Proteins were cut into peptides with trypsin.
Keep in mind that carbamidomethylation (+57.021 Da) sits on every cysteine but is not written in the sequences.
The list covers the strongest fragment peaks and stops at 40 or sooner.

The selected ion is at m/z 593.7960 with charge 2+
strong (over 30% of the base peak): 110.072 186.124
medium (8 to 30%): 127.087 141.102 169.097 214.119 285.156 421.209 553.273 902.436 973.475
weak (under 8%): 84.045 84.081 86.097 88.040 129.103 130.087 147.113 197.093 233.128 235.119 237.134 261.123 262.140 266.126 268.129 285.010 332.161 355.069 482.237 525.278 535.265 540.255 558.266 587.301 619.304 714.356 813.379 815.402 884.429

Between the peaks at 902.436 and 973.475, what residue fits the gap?
Delta = 71.039; match: alanine (A) (residue mass 71.037).

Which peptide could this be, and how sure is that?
{"NVASTGVHPYAA": "99%"}

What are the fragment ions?
immonium H	110.07
a2+	186.12
b2-NH3+	197.09
b2+	214.12
int PY-CO	233.13
int HP	235.12
int VH	237.13
int PY	261.12
b3-NH3+	268.13
b3+	285.16
int PYA	332.16
y4+	421.21
y5+	558.27
y7+	714.36
y8+	815.40
y9-H2O+	884.43
y9+	902.44
y10+	973.48

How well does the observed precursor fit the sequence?
Using the theoretical m/z of 593.7962, one obtains an error of -0.3 ppm.

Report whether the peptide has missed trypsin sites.
Zero missed sites.

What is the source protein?
Citrate synthase (gltA, P56062, Helicobacter pylori), residues 249 to 260.